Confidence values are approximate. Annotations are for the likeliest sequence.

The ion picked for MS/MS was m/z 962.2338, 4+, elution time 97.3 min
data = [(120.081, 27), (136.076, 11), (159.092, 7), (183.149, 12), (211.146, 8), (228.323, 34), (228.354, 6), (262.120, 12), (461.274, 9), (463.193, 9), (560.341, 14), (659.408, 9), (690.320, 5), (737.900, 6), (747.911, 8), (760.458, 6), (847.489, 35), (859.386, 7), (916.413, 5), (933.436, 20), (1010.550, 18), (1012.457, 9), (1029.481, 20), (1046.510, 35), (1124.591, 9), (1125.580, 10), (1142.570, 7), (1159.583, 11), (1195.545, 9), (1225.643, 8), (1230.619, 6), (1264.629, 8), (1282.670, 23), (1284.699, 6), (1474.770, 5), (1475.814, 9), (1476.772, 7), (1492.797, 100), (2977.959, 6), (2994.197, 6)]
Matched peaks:
120.081,imm. F
136.076,imm. Y
159.092,imm. W
183.149,int. LP-CO
211.146,int. LP
262.120,int. FN
461.274,y4+
463.193,b4+
560.341,y5+
659.408,y6+
690.320,b6+
737.900,y14-H2O++
760.458,y7+
847.489,y8+
859.386,b7-NH3+
1010.550,y9+
1029.481,b9-NH3+
1046.510,b9+
1124.591,y10+
1142.570,b10-NH3+
1159.583,b10+
1225.643,y11+
1230.619,b11+
1282.670,y12+
1474.770,y14-H2O+
1476.772,y28-H2O++
1492.797,y14+
Shortlist: {"YGNQINWGLIAFNDQSSAFNLPLGTNYSTVVNSIK": 0.90}
Mods: none
Elemental formula: C174H261N45O54
Error: +0.0 ppm
Explained intensity: 76%
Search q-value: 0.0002
From protein: PilC1 (pilC1, B6SE66)
Protein positions: 121-155
Organism: Kingella kingae
Stretches of unproven order: Y1-Q4, I5-N6, W7-L9, F12-L21, P22-L23, N32-K35

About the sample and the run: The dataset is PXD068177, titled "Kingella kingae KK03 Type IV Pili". The biological material was derived from Kingella kingae PYKK081. The digest was prepared with trypsin. Which instrument? Orbitrap Exploris 480.